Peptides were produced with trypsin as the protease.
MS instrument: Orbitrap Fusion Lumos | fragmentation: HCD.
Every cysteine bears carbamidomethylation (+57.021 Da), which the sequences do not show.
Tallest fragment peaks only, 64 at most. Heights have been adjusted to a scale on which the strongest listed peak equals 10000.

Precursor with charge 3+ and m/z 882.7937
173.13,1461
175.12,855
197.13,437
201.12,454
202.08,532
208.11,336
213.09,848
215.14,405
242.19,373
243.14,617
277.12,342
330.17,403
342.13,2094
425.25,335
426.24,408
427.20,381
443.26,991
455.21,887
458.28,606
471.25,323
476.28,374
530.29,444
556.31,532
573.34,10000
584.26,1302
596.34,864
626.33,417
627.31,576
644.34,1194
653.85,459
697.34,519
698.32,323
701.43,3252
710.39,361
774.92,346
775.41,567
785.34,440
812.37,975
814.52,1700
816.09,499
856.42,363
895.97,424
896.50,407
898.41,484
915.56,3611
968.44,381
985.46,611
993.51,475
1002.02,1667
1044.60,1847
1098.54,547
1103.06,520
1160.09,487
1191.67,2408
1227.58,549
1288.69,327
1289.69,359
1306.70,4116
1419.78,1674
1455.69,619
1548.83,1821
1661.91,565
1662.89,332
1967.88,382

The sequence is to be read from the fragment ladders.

The precursor m/z of 882.7937 at charge 3+ translates to a neutral mass of 2645.359 Da.

y ladder (C-terminus first), start = water + proton (19.018):
y1 175.12: +156.10 = R
y 476.28: +301.16 = a gap, left open
y 573.34: +97.06 = P
y 701.43: +128.09 = K
y 814.52: +113.09 = L/I
y 915.56: +101.04 = T
y 1044.60: +129.04 = E
y 1191.67: +147.07 = F
y 1306.70: +115.03 = D
y 1419.78: +113.08 = L/I
y 1548.83: +129.05 = E
y 1661.91: +113.08 = L/I
From: last y ion; to: whole peptide (MH+); difference: 984.46 = a gap, left open

b series (read from the N-terminus; start 1.007, a proton):
b2 201.12: +200.11 = possibly L/I + S, or T + V (order not shown)
b4 443.26: +242.14 = possibly E + L/I, or K + N (order not shown)
b5 530.29: +87.03 = S
b6 644.34: +114.05 = N
b8 856.42: +212.08 = possibly D + P (order not shown)
b9 985.46: +129.04 = E
b10 1098.54: +113.08 = L/I
b11 1227.58: +129.04 = E
b13 1455.69: +228.11 = possibly D + L/I, or E + V, or M + P (order not shown)

Together the steps give [200.11][242.14]SN[212.08]ELELDFETLKP[301.16]R, with each open stretch written as its mass. L = Leu or Ile.

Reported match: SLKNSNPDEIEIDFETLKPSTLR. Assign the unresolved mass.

200.11 Da is SL, whose residues add up to 200.116.
242.14 Da is KN, whose residues add up to 242.138.
212.08 Da is PD, whose residues add up to 212.080.
301.16 Da is STL, whose residues add up to 301.164.
The peptide's calculated mass is 2645.355 Da.

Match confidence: 99%
Identified fragments: 573.34 [y5], 1306.70 [y11], 915.56 [y8], 701.43 [y6], 1191.67 [y10], 342.13 [int PDE], 1044.60 [y9], 1548.83 [y13], 814.52 [y7], 1419.78 [y12], 1002.02 [y17^2+], 173.13 [a2], 584.26 [int PDEIE], 644.34 [b6], 443.26 [b4], 455.21 [int PDEI], 596.34 [y10^2+], 175.12 [y1], 213.09 [int PD], 1455.69 [b13], 243.14 [int EI], 985.46 [b9], 458.28 [y8^2+], 627.31 [b6-17], 1661.91 [y14], 1227.58 [b11], 1098.54 [b10], 202.08 [int NS], 556.31 [y5-17], 697.34 [int PDEIEI], 816.09 [y21^3+], 993.51 [y17-17^2+], 653.85 [y11^2+], 201.12 [b2], 530.29 [b5], 197.13 [int TL-18], 895.97 [y15^2+], 626.33 [b6-18], 215.14 [int TL], 330.17 [int KNS], 476.28 [y4], 242.19 [int LK], 856.42 [b8], 710.39 [y12^2+], 1289.69 [y11-18 isotope], 774.92 [y13^2+], 277.12 [int FE], 425.25 [b4-18], 1288.69 [y11-18]